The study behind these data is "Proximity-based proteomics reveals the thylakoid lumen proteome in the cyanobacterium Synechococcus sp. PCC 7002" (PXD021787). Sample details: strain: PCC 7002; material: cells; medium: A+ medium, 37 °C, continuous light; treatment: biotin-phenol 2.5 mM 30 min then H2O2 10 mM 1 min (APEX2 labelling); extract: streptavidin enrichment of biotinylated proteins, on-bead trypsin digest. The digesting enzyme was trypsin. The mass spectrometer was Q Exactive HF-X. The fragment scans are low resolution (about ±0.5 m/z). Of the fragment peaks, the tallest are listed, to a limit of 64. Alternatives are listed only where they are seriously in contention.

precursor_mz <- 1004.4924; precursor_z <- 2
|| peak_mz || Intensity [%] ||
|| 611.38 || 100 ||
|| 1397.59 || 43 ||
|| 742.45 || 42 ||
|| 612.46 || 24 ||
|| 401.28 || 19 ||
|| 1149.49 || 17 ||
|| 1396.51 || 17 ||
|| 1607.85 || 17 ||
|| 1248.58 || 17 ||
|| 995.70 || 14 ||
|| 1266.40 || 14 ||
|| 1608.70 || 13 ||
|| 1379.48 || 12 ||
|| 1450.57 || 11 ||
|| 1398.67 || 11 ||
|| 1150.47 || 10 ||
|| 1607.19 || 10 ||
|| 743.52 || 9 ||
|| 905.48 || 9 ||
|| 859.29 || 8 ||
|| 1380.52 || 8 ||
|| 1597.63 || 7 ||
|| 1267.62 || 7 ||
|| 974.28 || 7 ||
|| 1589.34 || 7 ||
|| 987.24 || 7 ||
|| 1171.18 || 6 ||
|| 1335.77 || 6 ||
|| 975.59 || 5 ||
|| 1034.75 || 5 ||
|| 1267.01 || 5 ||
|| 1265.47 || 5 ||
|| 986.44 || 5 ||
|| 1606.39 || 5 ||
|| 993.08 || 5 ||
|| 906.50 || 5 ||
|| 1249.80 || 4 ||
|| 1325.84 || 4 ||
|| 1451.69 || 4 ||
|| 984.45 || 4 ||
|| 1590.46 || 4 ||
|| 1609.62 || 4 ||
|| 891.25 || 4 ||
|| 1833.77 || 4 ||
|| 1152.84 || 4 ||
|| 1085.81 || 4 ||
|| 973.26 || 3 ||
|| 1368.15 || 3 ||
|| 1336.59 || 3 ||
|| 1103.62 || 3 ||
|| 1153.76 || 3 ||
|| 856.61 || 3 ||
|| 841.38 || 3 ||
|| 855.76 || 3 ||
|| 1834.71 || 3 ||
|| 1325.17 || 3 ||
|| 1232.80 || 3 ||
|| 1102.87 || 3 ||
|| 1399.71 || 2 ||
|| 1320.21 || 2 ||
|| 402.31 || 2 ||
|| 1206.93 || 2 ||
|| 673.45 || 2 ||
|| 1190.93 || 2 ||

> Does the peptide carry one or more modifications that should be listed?
Yes, namely oxidation on M5.

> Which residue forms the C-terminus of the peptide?
The residue is arginine (R).

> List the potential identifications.
ILALM(ox)DSVDEYMPLPER (firm, 99%)

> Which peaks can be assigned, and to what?
401.28 [y3] | 611.38 [y5] | 742.45 [y6] | 905.48 [y7] | 1149.49 [y9] | 1248.58 [y10] | 1335.77 [y11] | 1450.57 [y12] | 1597.63 [y13] | 855.76 [y14++] | 673.45 [b6] | 859.29 [b8] | 974.28 [b9] | 1103.62 [b10] | 1266.40 [b11] | 1397.59 [b12] | 1607.85 [b14] | 1833.77 [b16] | 841.38 [b8-H2O] | 1379.48 [b12-H2O] | 995.70 [prec-H2O++] | 402.31 [y3 isotope] | 612.46 [y5 isotope] | 743.52 [y6 isotope] | 906.50 [y7 isotope] | 1150.47 [y9 isotope] | 1336.59 [y11 isotope] | 1380.52 [b12-H2O isotope] | 1398.67 [b12 isotope] | 1451.69 [y12 isotope] | 1608.70 [b14 isotope] | 1834.71 [b16 isotope]

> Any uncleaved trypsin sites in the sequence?
None present.

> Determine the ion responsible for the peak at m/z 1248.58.
m/z 1248.58 represents y10, namely the last 10 residues (VDEYMPLPER), charge 1+.

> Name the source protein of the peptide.
Elongation factor Tu (tuf, B1XI63, Picosynechococcus sp.), residues 199 to 215.